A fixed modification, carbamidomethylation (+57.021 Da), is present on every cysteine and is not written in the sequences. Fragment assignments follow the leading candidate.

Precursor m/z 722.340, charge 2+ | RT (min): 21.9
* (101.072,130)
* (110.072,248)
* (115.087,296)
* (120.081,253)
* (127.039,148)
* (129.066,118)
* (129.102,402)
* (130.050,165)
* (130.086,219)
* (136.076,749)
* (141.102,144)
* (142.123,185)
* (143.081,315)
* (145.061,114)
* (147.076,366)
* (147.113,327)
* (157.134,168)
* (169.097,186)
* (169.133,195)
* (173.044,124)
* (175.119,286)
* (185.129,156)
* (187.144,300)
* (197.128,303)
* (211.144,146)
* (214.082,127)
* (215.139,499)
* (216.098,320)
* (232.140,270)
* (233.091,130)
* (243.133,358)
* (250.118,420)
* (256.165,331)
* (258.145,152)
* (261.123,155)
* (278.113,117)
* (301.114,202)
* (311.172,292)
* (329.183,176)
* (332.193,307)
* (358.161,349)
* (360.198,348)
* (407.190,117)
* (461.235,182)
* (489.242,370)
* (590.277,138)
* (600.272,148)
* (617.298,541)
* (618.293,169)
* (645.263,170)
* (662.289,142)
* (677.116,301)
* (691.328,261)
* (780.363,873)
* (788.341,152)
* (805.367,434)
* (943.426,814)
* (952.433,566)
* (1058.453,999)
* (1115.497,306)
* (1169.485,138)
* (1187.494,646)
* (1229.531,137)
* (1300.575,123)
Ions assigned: y1 +K 147.113 | y3 +GQ 332.193 | y4 +E 461.235 | y5 +E 590.277 | y6 +T 691.328 | y7 +N 805.367 | y8 +F 952.433 | y9 +Y 1115.497 | y10 +N 1229.531 | b2 +LT 215.139 | b3 +N 329.183 | y1-H2O 129.102 | y1-NH3 130.086 | y2-NH3 258.145 | y7-NH3 788.341 | b2-H2O 197.128 | b3-H2O 311.172 | a2 187.144 | imm Q 101.072 | imm F 120.081 | imm Y 136.076
Shortlist:
1. LTNYFNTEEGQK | confident, 99%
Molecular formula: C63H94N16O23
Calculated monoisotopic mass: 1442.6678 Da
Share of listed intensity explained: 34%
Bond coverage: 9 of 11
Protein: Lysine decarboxylase-like protein, putative (PF3D7_0413700, Q8I1V0)
Observed mass: 1442.665 Da

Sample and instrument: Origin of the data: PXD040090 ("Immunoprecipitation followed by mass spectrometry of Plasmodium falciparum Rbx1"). The sample is from Plasmodium falciparum 3D7. The sample: genotype: episomal PfRbx1-myc expression; treatment: Myc-Trap immunoprecipitation; extract: anti-Myc immunoprecipitate eluate. Protein digestion was performed with trypsin. Recorded with HCD fragmentation (instrument: Q Exactive HF).